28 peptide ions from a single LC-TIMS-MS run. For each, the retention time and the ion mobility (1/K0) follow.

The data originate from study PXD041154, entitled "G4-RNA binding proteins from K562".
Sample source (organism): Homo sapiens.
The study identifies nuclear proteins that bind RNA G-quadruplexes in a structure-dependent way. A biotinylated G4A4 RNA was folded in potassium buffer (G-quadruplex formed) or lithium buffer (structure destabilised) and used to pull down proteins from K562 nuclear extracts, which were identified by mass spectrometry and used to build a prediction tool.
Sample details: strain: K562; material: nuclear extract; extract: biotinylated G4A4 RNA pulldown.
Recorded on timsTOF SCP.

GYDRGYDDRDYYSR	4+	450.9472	14.7	0.753
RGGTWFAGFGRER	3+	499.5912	22.8	0.818
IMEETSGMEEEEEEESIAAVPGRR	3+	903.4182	24.9	1.084
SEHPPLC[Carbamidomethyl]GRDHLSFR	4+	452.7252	15.8	0.771
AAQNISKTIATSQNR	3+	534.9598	12.8	0.821
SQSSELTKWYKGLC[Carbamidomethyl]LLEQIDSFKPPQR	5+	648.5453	40.8	0.963
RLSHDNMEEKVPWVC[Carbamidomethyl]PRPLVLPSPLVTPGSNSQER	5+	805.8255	30.1	1.087
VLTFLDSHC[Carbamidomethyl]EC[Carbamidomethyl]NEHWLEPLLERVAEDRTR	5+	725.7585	38.2	0.907
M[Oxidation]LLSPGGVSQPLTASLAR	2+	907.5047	30.3	1.113
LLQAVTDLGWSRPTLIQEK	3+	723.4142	32.9	0.946
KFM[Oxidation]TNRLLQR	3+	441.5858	14.3	0.724
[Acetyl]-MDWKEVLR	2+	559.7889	34.7	0.870
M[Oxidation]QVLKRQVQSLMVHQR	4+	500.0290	16.3	0.755
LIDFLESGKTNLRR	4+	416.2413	24.3	0.756
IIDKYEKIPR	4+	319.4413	14.2	0.664
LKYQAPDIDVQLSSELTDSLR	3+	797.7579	35.8	0.964
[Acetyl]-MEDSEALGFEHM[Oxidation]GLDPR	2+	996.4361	31.1	1.197
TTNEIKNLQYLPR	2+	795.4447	22.9	1.071
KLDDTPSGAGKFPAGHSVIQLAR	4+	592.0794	20.4	0.927
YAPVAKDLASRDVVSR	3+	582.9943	17.1	0.878
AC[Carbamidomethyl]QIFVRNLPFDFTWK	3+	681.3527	40.2	0.881
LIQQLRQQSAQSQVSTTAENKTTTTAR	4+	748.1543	15.7	0.939
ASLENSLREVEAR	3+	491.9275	23.1	0.755
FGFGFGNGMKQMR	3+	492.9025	27.5	0.772
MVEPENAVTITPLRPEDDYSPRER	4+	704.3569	24.7	0.950
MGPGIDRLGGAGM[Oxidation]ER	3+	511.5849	17.2	0.770
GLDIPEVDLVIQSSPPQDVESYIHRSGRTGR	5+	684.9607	35.7	0.902
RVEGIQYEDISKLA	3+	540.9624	26.9	0.818